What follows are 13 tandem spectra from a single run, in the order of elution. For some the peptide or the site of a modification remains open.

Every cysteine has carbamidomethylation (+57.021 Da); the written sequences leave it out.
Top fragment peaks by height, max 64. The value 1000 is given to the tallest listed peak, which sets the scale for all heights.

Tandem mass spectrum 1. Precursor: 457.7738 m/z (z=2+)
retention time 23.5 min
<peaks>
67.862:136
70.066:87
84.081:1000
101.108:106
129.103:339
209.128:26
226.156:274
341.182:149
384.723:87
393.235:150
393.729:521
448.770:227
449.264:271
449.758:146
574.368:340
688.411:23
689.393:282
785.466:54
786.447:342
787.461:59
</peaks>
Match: KPN[Deamidated]SALRK
Confidence: very high
Formula: C39H71N13O12
Backbone bonds with an ion: 4 of 7
Taxon: Pseudomonas putida
Identified fragments:
P immonium	70.066
K-NH3 immonium	84.081
a1	101.108
y1-H2O	129.103
b2-NH3	209.128
b2	226.156
b3	341.182
b7^2	384.723
y7^2	393.729
parent-H2O^2	448.770
parent-NH3^2	449.264
y5	574.368
y6	689.393
y7	786.447

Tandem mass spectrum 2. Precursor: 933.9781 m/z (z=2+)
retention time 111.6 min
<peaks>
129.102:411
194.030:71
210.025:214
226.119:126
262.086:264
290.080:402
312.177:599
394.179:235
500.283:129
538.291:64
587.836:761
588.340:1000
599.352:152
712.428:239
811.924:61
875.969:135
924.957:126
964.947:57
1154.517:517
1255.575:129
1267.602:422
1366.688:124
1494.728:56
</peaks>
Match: DKKQVIGDEISDDYIK at M+1
Confidence: high
Formula: C81H132N20O30
Backbone bonds with an ion: 7 of 15
Taxon: Pseudomonas putida
Identified fragments:
y1-H2O	129.102
b2-H2O	226.119
b4	500.283
y4	538.291
b5	599.352
b6	712.428
y14^2	811.924
y15^2	875.969
parent-NH3^2	924.957
y10	1154.517
y11	1267.602
y12	1366.688
y13	1494.728

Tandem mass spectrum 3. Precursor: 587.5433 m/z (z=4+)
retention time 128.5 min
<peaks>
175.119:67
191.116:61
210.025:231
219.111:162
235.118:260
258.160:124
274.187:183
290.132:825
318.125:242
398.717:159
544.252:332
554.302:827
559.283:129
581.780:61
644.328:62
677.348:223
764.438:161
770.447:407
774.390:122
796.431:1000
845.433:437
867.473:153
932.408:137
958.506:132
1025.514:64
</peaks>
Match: MWVNTYHEIPAHAPFGGYKK at M+1
Confidence: low
Identified fragments:
a2	290.132
b2	318.125
y7^2	398.717
y7	796.431
y8	867.473
b7	932.408

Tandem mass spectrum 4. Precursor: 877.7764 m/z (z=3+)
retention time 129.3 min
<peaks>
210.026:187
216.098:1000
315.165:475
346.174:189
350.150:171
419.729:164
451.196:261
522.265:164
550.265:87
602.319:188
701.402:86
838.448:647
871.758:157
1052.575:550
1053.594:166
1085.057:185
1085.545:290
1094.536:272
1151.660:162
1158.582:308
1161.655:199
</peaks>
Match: KSQVFSTADDNQSAVTIHVLQGER at M+1
Confidence: high
Formula: C111H180N34O40
Backbone bonds with an ion: 6 of 23
Taxon: Pseudomonas putida
Identified fragments:
internal SQ	216.098
internal SQV	315.165
y7^2	419.729
y5	602.319
y6	701.402
y7	838.448
parent-NH3^3	871.758
y9	1052.575
y20-H2O^2	1085.545
y20^2	1094.536
y10	1151.660

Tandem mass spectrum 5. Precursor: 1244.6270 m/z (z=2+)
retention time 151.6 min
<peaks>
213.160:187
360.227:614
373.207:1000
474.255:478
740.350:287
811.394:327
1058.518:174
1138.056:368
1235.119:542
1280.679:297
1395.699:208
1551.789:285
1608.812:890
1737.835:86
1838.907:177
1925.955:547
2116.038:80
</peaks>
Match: IVFMASTEGGVDIEKVAHETPEK at M+1
Confidence: very high
Formula: C109H175N27O37S
Backbone bonds with an ion: 13 of 22
Taxon: Pseudomonas putida
Identified fragments:
b2	213.160
b3	360.227
y3	373.207
y4	474.255
y6	740.350
y7	811.394
y21^2	1138.056
parent-H2O^2	1235.119
y11	1280.679
y12	1395.699
y14	1551.789
y15	1608.812
y16	1737.835
y17	1838.907
y18	1925.955

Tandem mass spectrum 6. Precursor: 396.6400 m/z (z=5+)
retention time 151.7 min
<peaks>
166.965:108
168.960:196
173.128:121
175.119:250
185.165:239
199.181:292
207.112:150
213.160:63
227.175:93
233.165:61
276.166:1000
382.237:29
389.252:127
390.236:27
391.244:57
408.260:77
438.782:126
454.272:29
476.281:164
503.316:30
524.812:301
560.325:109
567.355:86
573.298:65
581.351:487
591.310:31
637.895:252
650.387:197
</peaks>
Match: LVEHKKDVVILLDSITR at M+1
Confidence: very high
Formula: C89H156N24O26
Backbone bonds with an ion: 9 of 16
Taxon: Pseudomonas putida
Identified fragments:
y1	175.119
a2	185.165
internal IL-CO	199.181
b2	213.160
internal IL	227.175
y2	276.166
y3	389.252
y4	476.281
b9^2	524.812
y5-H2O	573.298
b10^2	581.351
y5	591.310
b11^2	637.895

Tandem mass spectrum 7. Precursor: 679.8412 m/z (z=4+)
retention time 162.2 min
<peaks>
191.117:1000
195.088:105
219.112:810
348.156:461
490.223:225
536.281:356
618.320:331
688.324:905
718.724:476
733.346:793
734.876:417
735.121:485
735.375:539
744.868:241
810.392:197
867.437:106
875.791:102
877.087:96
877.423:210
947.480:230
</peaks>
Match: HGVLEKFGVEMIGANADTIDKAEDR at M+1
Confidence: high
Formula: C116H187N33O40S
Backbone bonds with an ion: 10 of 24
Taxon: Pseudomonas putida
Identified fragments:
b2	195.088
y4	490.223
b5	536.281
y5	618.320
y13^2	688.324
y6	733.346
b14^2	734.876
b14^2 13C	735.375
y14^2	744.868
y15^2	810.392
y8	947.480

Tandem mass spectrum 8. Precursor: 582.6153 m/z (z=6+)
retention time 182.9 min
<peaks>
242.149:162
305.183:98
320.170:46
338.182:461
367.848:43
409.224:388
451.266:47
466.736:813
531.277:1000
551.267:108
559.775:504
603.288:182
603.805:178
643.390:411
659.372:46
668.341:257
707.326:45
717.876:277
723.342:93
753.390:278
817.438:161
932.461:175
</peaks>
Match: ISHLGYSFIHGTFKDFDGNFSWDSAKPEASK at M+2
Confidence: high
Formula: C161H226N40O48
Backbone bonds with an ion: 9 of 30
Taxon: Pseudomonas putida
Identified fragments:
y3	305.183
b3-H2O	320.170
b3	338.182
y8^2	409.224
b4	451.266
y9^2	466.736
y5	531.277
y10-NH3^2	551.267
y10^2	559.775
y11^2	603.288
y6	659.372
y8	817.438
y9	932.461

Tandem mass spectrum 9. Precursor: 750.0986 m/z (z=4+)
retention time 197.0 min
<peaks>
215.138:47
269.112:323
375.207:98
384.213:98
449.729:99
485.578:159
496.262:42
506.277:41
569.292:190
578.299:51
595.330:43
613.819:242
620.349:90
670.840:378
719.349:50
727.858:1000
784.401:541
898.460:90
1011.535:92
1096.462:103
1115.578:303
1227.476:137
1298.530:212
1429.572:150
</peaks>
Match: TRTHVATMLSGANNLMAMDEEHFGLSY at M+1
Confidence: very high
Formula: C127H198N36O42S3
Backbone bonds with an ion: 14 of 26
Taxon: Pseudomonas putida
Identified fragments:
y2	269.112
b7-H2O^2	375.207
b7^2	384.213
b8^2	449.729
b14^3	485.578
b4	496.262
b9^2	506.277
b11-H2O^2	569.292
b11^2	578.299
b5	595.330
b12^2	613.819
b13^2	670.840
b14-NH3^2	719.349
b14^2	727.858
b15^2	784.401
b8	898.460
b9	1011.535
y9	1096.462
y10	1227.476
y11	1298.530
y12	1429.572

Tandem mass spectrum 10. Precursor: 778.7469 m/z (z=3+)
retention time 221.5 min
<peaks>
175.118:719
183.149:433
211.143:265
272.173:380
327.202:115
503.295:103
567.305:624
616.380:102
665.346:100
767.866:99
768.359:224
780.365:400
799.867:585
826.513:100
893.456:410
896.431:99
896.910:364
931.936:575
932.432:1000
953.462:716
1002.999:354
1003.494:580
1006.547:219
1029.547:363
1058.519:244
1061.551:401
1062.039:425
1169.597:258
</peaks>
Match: LPPAGGQPANLFYLLDNAAHPR at M+2
Confidence: high
Formula: C107H162N30O29
Backbone bonds with an ion: 8 of 21
Taxon: Pseudomonas putida
Identified fragments:
y1	175.118
a2	183.149
b2	211.143
y2	272.173
y6	665.346
y7	780.365
y8	893.456
y9	1006.547
y20^2	1061.551
y10	1169.597

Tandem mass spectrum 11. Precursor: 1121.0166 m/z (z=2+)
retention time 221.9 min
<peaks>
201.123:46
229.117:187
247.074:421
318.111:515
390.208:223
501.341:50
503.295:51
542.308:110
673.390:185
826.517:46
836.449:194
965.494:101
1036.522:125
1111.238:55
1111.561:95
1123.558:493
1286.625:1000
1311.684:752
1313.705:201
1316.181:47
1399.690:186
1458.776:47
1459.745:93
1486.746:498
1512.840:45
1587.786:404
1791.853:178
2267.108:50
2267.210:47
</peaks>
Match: DMAMGFTSIYSAEYGDQLLK at M+1
Confidence: very high
Formula: C99H150N22O33S2
Backbone bonds with an ion: 13 of 19
Taxon: Pseudomonas putida
Identified fragments:
internal SI	201.123
b2	247.074
b3	318.111
y4	501.341
y6	673.390
y7	836.449
y8	965.494
y9	1036.522
y10	1123.558
y11	1286.625
y12	1399.690
y13	1486.746
y14	1587.786
y16	1791.853

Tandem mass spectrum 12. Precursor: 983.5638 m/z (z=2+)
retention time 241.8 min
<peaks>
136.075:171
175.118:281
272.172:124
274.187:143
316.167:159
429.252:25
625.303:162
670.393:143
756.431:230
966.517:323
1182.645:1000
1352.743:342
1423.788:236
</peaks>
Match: MALLLAGLPESIPGVTLNR at M+1
Confidence: high
Formula: C88H153N23O25S
Backbone bonds with an ion: 8 of 18
Identified fragments:
y1	175.118
b3	316.167
b4	429.252
b7	670.393
y7	756.431
y11	1182.645
y13	1352.743
y14	1423.788

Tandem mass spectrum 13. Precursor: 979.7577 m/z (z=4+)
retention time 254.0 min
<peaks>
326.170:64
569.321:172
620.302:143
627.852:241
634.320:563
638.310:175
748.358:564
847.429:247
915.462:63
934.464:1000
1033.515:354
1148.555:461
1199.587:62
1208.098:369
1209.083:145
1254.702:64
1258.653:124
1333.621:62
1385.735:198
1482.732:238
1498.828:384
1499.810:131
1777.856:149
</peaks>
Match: ANKLQDTALSLVMLPLDGPGTPTVFNADVSVNPASTMK at M+3
Confidence: high
Formula: C171H282N44O56S2
Backbone bonds with an ion: 11 of 37
Taxon: Pseudomonas putida
Identified fragments:
internal PLD	326.170
b11-H2O^2	569.321
b12^2	627.852
y6	634.320
y7	748.358
y8	847.429
y9	934.464
y10	1033.515
y11	1148.555
y24-NH3^2	1199.587
y24^2	1208.098
b12	1254.702
y13	1333.621
b13	1385.735
b14	1498.828
y17	1777.856

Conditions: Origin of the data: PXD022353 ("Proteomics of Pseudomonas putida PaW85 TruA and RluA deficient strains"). The sample was obtained from Pseudomonas putida KT2440. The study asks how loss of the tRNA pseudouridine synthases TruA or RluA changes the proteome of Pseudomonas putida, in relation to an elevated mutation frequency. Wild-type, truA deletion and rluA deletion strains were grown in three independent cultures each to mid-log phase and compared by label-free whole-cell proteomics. Experimental condition: strain: PaW85 (KT2440 isogenic); material: whole cells; genotype: truA deletion; medium: M9 glucose + casamino acids; time: mid-log phase. Proteolysis: trypsin. Instrument used: LTQ Orbitrap XL.